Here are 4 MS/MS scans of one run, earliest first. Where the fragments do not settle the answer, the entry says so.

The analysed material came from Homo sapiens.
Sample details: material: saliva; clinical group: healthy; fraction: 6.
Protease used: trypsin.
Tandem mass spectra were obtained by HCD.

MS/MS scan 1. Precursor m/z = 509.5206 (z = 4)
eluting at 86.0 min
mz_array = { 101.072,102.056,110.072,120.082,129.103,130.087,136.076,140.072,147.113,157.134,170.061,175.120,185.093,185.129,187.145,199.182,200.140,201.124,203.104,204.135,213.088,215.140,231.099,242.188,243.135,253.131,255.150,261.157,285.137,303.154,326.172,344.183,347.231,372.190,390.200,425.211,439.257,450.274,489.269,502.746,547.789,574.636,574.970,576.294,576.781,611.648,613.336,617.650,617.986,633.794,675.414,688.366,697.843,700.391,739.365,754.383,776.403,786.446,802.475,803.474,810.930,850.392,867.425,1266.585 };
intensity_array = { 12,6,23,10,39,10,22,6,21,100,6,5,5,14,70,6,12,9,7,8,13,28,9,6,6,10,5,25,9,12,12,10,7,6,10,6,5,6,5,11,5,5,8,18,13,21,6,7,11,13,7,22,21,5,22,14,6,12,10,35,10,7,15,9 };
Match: AIETLIKN(deam)FHQYSVEGGK, 98%
PTMs: deamidation on N8
Calculated monoisotopic mass: 2034.0422 Da
Bonds covered: 14 of 17
What each peak is: [(101.072, "imm Q"), (102.056, "imm E"), (110.072, "imm H"), (120.082, "imm F"), (129.103, "y1-H2O"), (130.087, "y1-NH3"), (136.076, "imm Y"), (147.113, "y1"), (157.134, "a2"), (185.129, "b2"), (187.145, "int TL-CO"), (203.104, "int ET-CO"), (204.135, "y2"), (213.088, "int ET-H2O"), (215.140, "int TL"), (231.099, "int ET"), (242.188, "int IK"), (243.135, "int IE"), (261.157, "y3"), (285.137, "int FH"), (326.172, "int IET-H2O"), (344.183, "int IET"), (372.190, "y4-H2O"), (390.200, "y4"), (425.211, "y8-H2O^2+"), (489.269, "y5"), (502.746, "y9^2+"), (574.636, "y15^3+"), (574.970, "y15^3+ M+1"), (617.650, "y16^3+"), (617.986, "y16^3+ M+1"), (633.794, "y11^2+"), (697.843, "y12^2+"), (739.365, "y7"), (754.383, "y13^2+"), (810.930, "y14^2+"), (850.392, "y8-NH3"), (867.425, "y8"), (1266.585, "y11")]

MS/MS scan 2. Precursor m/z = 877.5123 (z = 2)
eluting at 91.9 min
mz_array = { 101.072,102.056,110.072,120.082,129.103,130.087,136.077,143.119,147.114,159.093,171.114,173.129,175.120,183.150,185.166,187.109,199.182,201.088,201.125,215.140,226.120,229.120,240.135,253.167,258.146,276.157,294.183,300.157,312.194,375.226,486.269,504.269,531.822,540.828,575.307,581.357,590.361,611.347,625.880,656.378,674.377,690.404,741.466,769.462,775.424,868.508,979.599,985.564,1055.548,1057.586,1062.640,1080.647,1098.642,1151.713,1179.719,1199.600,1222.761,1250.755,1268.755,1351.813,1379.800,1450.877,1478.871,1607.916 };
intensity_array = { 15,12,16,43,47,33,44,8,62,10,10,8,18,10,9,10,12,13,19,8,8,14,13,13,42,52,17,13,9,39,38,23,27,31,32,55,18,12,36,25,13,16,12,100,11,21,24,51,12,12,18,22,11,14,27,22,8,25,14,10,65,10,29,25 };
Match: LRTDAVLPLTVAEVQ(deam)K, 99%
PTMs: deamidation on Q15
Calculated monoisotopic mass: 1752.9986 Da
Bonds covered: 10 of 15
What each peak is: [(102.056, "imm E"), (129.103, "y1-H2O"), (130.087, "y1-NH3"), (143.119, "int AV-CO"), (147.114, "y1"), (171.114, "int AV"), (173.129, "int TV-CO"), (201.088, "int AE"), (201.125, "int TV"), (215.140, "int LT"), (229.120, "int EV"), (253.167, "b2-NH3"), (258.146, "y2-H2O"), (276.157, "y2"), (294.183, "int PLT-H2O"), (300.157, "int VAE"), (312.194, "int PLT"), (375.226, "y3"), (486.269, "b4"), (504.269, "y4"), (531.822, "b10-H2O^2+"), (540.828, "b10^2+"), (575.307, "y5"), (581.357, "b11-H2O^2+"), (590.361, "b11^2+"), (611.347, "int PLTVAE"), (625.880, "b12^2+"), (656.378, "b6"), (674.377, "y6"), (690.404, "b13^2+"), (741.466, "a7"), (769.462, "b7"), (775.424, "y7"), (868.508, "p-H2O^2+"), (979.599, "b9"), (985.564, "y9"), (1062.640, "b10-H2O"), (1080.647, "b10"), (1098.642, "y10"), (1179.719, "b11"), (1222.761, "a12"), (1250.755, "b12"), (1268.755, "y12"), (1379.800, "b13"), (1450.877, "a14"), (1478.871, "b14"), (1607.916, "b15")]

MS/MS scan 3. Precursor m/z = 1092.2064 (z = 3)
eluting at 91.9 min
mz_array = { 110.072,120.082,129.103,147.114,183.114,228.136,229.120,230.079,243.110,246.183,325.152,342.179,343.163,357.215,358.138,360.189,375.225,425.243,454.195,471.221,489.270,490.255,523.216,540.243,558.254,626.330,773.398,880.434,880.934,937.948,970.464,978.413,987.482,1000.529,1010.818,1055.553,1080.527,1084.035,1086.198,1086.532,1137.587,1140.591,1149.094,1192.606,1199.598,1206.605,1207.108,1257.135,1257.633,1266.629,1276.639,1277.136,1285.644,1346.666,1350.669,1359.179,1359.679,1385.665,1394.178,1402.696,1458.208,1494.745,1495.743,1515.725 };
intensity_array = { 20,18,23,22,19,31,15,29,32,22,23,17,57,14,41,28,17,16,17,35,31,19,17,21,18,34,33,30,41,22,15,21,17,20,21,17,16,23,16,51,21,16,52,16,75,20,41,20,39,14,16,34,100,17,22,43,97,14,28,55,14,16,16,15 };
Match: LN(deam)NQSFGTDLPLVDHQVEEHNIFHNEVK, 65% / LNN(deam)QSFGTDLPLVDHQVEEHNIFHNEVK, 20% / LNNQ(deam)SFGTDLPLVDHQVEEHNIFHNEVK, 15%
Same sequence; the site is what is uncertain.
What each peak is for the first candidate: [(110.072, "imm H"), (120.082, "imm F"), (129.103, "y1-H2O"), (147.114, "y1"), (228.136, "int QV"), (229.120, "b2"), (230.079, "int N(deam)N"), (243.110, "int NQ"), (246.183, "y2"), (325.152, "b3-H2O"), (343.163, "b3"), (357.215, "y3-H2O"), (358.138, "int N(deam)NQ"), (375.225, "y3"), (425.243, "int PLVD"), (454.195, "b4-NH3"), (471.221, "b4"), (489.270, "y4"), (540.243, "b5-H2O"), (558.254, "b5"), (626.330, "y5"), (773.398, "y6"), (880.434, "y14^2+"), (880.934, "y14^2+ M+1"), (937.948, "y15^2+"), (978.413, "b9"), (987.482, "y16^2+"), (1000.529, "y8"), (1084.035, "y18-NH3^2+"), (1086.198, "p-H2O^3+"), (1086.532, "p-NH3^3+"), (1137.587, "y9"), (1149.094, "y19^2+"), (1206.605, "y20^2+"), (1207.108, "y20^2+ M+1"), (1257.135, "y21^2+"), (1257.633, "y21^2+ M+1"), (1266.629, "y10"), (1276.639, "y22-H2O^2+"), (1277.136, "y22-NH3^2+"), (1285.644, "y22^2+"), (1350.669, "y23-NH3^2+"), (1359.179, "y23^2+"), (1359.679, "y23^2+ M+1"), (1394.178, "y24-NH3^2+"), (1402.696, "y24^2+"), (1458.208, "y25-NH3^2+"), (1494.745, "y12"), (1495.743, "y12 M+1")]

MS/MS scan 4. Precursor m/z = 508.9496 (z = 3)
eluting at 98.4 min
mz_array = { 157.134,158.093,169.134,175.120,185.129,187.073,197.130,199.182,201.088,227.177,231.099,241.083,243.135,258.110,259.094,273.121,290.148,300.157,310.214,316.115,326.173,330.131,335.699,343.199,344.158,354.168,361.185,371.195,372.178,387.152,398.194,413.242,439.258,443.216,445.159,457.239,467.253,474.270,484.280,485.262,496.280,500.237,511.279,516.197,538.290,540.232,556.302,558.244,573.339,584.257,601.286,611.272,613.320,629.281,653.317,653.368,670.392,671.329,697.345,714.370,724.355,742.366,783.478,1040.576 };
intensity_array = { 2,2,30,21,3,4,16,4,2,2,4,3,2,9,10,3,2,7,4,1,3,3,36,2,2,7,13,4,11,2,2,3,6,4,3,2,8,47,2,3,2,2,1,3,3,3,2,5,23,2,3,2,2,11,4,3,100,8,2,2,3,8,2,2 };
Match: EELIADALPVLADR, 99%
PTMs: none
Calculated monoisotopic mass: 1523.8195 Da
Bonds covered: 12 of 13
What each peak is: [(157.134, "int IA-CO"), (158.093, "y1-NH3"), (169.134, "int PV-CO"), (175.120, "y1"), (185.129, "int IA"), (187.073, "int AD"), (197.130, "int PV"), (199.182, "int LI-CO"), (227.177, "int LI"), (231.099, "a2"), (241.083, "b2-H2O"), (243.135, "int EL"), (258.110, "int ADA"), (259.094, "b2"), (273.121, "y2-NH3"), (290.148, "y2"), (300.157, "int IAD"), (310.214, "int LPV"), (335.699, "y6^2+"), (344.158, "y3-NH3"), (354.168, "b3-H2O"), (361.185, "y3"), (371.195, "int IADA"), (372.178, "b3"), (413.242, "int LIAD"), (457.239, "y4-NH3"), (467.253, "b4-H2O"), (474.270, "y4"), (485.262, "b4"), (496.280, "int PVLAD"), (538.290, "b5-H2O"), (556.302, "b5"), (573.339, "y5"), (653.317, "b6-H2O"), (653.368, "y6-NH3"), (670.392, "y6"), (671.329, "b6"), (714.370, "a7"), (724.355, "b7-H2O"), (742.366, "b7"), (783.478, "y7"), (1040.576, "y10")]